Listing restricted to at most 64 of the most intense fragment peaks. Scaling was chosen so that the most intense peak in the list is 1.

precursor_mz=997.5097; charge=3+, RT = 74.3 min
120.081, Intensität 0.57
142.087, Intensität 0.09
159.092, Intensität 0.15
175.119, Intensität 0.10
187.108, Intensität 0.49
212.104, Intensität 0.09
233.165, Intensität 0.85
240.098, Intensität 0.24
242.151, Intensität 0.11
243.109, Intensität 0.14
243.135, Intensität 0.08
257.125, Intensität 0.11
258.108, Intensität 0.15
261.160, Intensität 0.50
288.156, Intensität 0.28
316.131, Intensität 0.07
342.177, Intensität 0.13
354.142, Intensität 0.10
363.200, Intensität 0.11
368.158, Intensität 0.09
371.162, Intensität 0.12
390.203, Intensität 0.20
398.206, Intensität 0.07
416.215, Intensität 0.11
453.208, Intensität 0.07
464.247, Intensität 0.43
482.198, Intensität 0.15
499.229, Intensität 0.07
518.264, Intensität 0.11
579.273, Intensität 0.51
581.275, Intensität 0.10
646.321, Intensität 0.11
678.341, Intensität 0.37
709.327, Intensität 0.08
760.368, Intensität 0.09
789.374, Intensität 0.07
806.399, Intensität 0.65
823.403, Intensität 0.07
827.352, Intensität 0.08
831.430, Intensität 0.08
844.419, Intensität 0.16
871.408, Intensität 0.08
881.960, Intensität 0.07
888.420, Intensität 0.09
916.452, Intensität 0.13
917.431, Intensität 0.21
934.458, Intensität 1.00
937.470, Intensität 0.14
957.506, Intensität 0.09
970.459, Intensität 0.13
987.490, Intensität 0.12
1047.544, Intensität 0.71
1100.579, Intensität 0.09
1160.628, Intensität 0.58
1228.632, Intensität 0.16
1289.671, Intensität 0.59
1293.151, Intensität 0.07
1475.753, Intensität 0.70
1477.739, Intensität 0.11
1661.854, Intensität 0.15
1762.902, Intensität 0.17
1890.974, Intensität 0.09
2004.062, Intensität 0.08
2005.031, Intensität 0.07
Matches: {"FLEQQNQVLQTK[Carboxymethyl]WELLQQVDTSTR": "75%", "something else": "25%"}
Peak identities: 120.081 [imm. F] | 159.092 [imm. W] | 175.119 [y1] | 233.165 [a2] | 240.098 [internal-EQ-H2O] | 242.151 [internal-LQ] | 243.109 [internal-QN] | 243.135 [internal-LE] | 257.125 [internal-QQ] | 258.108 [internal-EQ] | 261.160 [b2] | 288.156 [internal-TK[Carboxymethyl]] | 316.131 [internal-WE] | 342.177 [internal-NQV] | 363.200 [y3] | 390.203 [b3] | 398.206 [internal-QTK[Carboxymethyl]-H2O] | 416.215 [internal-QTK[Carboxymethyl]] | 464.247 [y4] | 499.229 [internal-QQNQ] | 518.264 [b4] | 579.273 [y5] | 646.321 [b5] | 678.341 [y6] | 760.368 [b6] | 789.374 [y7-NH3] | 806.399 [y7] | 831.430 [y13++] | 881.960 [y14++] | 888.420 [b7] | 916.452 [y8-H2O] | 917.431 [y8-NH3] | 934.458 [y8] | 937.470 [y15-NH3++] | 970.459 [b8-NH3] | 987.490 [b8] | 1047.544 [y9] | 1100.579 [b9] | 1160.628 [y10] | 1228.632 [b10] | 1289.671 [y11] | 1475.753 [y12] | 1661.854 [y13] | 1762.902 [y14] | 1890.974 [y15] | 2004.062 [y16]

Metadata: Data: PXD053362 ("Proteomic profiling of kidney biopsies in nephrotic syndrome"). Sample species: Homo sapiens. Sample details: material: laser-microdissected kidney biopsy tissue (FFPE); clinical group: idiopathic nephrotic syndrome. The digest was prepared with trypsin. MS instrument: Orbitrap Exploris 480 | fragmentation: HCD.